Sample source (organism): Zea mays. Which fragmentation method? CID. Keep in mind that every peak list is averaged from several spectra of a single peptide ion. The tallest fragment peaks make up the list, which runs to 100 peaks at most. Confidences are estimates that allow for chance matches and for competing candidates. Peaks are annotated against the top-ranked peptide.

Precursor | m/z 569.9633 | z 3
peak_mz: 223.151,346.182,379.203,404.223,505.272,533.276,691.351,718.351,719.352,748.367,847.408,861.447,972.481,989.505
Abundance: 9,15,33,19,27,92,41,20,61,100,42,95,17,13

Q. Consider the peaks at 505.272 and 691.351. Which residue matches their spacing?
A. Measured gap 186.079 versus residue mass 186.079: a match to tryptophan (W).

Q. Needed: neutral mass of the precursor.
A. Multiplying (m/z − 1.00728) by 3 gives a neutral mass of 1706.868 Da.

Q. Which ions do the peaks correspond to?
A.
404.223 → y3 +WAK
505.272 → y4 +T
691.351 → y5 +W
748.367 → y6 +G
861.447 → y7 +L
989.505 → y8 +Q
379.203 → b4
533.276 → b6 +PG
719.352 → b7 +W
847.408 → b8 +Q
972.481 → y8-NH3
223.151 → a2

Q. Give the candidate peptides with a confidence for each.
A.
1. HIGAPGWQLGWTWAK (prob. 99%)

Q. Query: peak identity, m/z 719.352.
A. Ion b7 is the peak at m/z 719.352: the first 7 residues (HIGAPGW), charge 1+.